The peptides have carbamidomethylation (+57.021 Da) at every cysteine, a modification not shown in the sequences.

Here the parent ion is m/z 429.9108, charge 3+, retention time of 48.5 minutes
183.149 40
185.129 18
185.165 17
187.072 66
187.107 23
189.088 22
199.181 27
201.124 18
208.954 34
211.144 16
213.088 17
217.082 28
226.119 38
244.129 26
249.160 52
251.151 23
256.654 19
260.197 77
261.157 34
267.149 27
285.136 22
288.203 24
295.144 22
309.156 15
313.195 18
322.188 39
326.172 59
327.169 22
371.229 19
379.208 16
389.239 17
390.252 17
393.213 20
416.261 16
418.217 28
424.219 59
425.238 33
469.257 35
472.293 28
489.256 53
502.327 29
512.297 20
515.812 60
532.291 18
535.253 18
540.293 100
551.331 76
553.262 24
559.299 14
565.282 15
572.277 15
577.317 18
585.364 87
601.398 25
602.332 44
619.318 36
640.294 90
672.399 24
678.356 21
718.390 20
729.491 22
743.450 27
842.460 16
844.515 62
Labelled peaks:
260.197 → y2 +LK
389.239 → y3 +E
502.327 → y4 +L
601.398 → y5 +V
729.491 → y6 +K
844.515 → y7 +D
472.293 → y8^2+ +V
515.812 → y9^2+ +S
551.331 → y10^2+ +A
187.072 → b2 +DA
371.229 → y3-H2O
Best candidate: DAASVDKVLELK (prob. 99%)
Modifications: none | Chemical formula: C56H98N14O20 | Calculated monoisotopic mass: 1286.7082 Da | Explained intensity: 23% | Neutral mass: 1286.711 Da | Residues the ladder does not order: D1-A2, L11-K12

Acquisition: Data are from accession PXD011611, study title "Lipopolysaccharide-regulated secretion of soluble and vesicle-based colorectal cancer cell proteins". Sample origin: Homo sapiens. The sample: health: colorectal cancer. The enzyme used for digestion was trypsin. Data were collected with HCD fragmentation on Q Exactive.